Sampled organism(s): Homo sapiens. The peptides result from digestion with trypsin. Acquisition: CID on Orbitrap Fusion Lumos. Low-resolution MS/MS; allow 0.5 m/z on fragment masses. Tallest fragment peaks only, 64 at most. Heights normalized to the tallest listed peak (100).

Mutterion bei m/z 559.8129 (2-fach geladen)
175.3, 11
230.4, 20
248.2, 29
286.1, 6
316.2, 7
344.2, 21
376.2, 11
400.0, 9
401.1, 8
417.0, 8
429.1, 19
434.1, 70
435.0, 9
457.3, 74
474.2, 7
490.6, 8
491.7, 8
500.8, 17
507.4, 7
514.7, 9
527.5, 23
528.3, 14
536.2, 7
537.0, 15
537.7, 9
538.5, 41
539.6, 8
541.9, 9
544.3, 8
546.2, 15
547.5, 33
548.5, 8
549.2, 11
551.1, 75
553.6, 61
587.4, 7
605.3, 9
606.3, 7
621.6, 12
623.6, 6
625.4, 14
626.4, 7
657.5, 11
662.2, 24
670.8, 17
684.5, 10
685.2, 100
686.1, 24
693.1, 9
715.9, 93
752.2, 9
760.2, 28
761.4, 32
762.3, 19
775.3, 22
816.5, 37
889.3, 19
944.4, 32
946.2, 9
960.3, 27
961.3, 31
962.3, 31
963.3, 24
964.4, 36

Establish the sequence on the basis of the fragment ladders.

Converting the precursor at m/z 559.8129 (2+) to neutral mass gives 1117.611 Da.

y ladder (C-terminus first), start = water + proton (19.018):
y? 434.1: +415.1 = unidentified residues
y? 662.2: +228.1 = a mass that would fit D + L/I, or E + V, or M + P, or N + N
y? 775.3: +113.1 = L/I
Beyond the last y ion, up to the whole peptide (MH+): 343.3 = N with the terminal +229.16

b series, N-terminal end first, starting from the mass of a proton (1.007):
b1 344.2: +343.2 = N with the terminal +229.16
b2 457.3: +113.1 = L/I
b4 685.2: +227.9 = a mass that would fit D + L/I, or E + V, or M + P, or N + N
b5 816.5: +131.3 = M
b6 944.4: +127.9 = Q
From: last b ion; to: whole peptide (MH+ - H2O); difference: 156.2 = R

That gives [+229.1629]-NL[227.9]MQR; these steps do not settle the rest. Each L may be isoleucine.

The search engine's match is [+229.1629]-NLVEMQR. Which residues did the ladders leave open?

- VE: calculated 228.111, observed 227.9
Total: 1117.612 Da calculated, 1117.611 Da from the precursor.

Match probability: 90%
Identified fragments: 286.1 [y2-NH3], 316.2 [a1], 344.2 [b1], 417.0 [y3-NH3], 429.1 [a2], 434.1 [y3], 435.0 [y3 M+1], 457.3 [b2], 546.2 [y4-NH3], 551.1 [parent-H2O++], 662.2 [y5], 685.2 [b4], 686.1 [b4 M+1], 775.3 [y6], 816.5 [b5], 944.4 [b6]